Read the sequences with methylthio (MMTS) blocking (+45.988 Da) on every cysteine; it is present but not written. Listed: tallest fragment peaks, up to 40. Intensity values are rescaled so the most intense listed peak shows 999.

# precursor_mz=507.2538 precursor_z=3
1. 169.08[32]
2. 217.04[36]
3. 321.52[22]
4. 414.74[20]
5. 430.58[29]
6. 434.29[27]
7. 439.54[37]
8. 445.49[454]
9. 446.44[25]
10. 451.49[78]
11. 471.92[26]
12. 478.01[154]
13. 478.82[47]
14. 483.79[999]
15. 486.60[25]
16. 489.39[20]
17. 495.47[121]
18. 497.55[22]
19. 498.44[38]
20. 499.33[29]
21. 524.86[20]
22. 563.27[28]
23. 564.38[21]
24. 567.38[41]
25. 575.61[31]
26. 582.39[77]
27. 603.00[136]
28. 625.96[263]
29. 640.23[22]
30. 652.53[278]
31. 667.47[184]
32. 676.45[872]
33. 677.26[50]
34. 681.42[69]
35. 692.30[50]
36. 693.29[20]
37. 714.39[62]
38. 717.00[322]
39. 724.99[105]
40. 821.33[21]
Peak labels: 169.08 -> b2 | 414.74 -> b8^2 | 434.29 -> y4 | 445.49 -> y12-18^3 | 478.01 -> y13-18^3 or y13-17^3 | 483.79 -> y13^3 | 563.27 -> y5 | 625.96 -> y11^2 | 667.47 -> y12-18^2 | 676.45 -> y12^2 | 692.30 -> y6 | 693.29 -> y6 M+1 | 724.99 -> y13^2 | 821.33 -> y7
Match: APTSDKVEEELSSK - 99%
Molecular formula: C63H106N16O27 | Calculated mass: 1518.7413 Da | Backbone bonds with an ion: 7 of 13 | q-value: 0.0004 | Protein match: Uncharacterized protein (BEMITA_LOCUS14304, A0A9P0CFS5) | Location: 346-359 | Organism: Bemisia tabaci | Order not fixed by the main ion series: S4-V7, L11-K14

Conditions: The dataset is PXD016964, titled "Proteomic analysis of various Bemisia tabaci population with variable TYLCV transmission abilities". Sample origin: Bemisia tabaci. Sample details: material: whole adult insects; medium: cotton seedlings. Protease for the digest: trypsin. The data come from LTQ Orbitrap Velos. Fragment tolerance: 0.5 m/z.